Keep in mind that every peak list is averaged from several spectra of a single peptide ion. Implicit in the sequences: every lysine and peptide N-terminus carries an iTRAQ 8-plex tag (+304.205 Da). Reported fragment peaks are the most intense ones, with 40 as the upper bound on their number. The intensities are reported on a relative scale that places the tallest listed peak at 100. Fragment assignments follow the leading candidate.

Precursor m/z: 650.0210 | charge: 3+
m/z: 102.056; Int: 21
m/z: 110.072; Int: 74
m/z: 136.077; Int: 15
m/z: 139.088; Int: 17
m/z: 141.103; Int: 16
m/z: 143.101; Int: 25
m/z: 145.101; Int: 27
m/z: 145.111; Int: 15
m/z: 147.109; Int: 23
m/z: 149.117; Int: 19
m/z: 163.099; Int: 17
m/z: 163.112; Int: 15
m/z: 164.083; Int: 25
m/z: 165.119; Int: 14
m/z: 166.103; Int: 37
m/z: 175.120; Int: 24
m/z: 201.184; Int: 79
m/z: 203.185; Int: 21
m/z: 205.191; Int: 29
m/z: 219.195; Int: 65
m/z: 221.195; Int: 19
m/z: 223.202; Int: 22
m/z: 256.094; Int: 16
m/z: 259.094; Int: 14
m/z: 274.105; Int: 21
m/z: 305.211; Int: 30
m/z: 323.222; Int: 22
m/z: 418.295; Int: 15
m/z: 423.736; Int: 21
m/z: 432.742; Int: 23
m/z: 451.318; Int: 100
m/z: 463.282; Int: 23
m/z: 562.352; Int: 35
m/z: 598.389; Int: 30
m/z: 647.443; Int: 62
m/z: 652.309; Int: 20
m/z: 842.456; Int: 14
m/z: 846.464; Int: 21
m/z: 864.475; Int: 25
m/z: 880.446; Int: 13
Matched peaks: 102.056 (imm(E)); 305.211 (tag ion); 451.318 (y1); 463.282 (b2); 562.352 (b3); 598.389 (y2); 842.456 (y4); 846.464 (b6-H2O); 864.475 (b6)
Call: TGVSNTLEN[Deamidated]EFK - near certain
Modifications: deamidation on N9; Elemental formula: C71[13C]14H138N20[15N]2O29; Intensity explained: 27%; Protein: Chaperone protein Skp (skp, P0AEU7); Location: 40-51; Species: Escherichia coli; Order not shown by the fragments: T1-G2, S4-T6, L7-E8, N9-E10

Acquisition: The sample under study is from Escherichia coli. Fragmentation = HCD.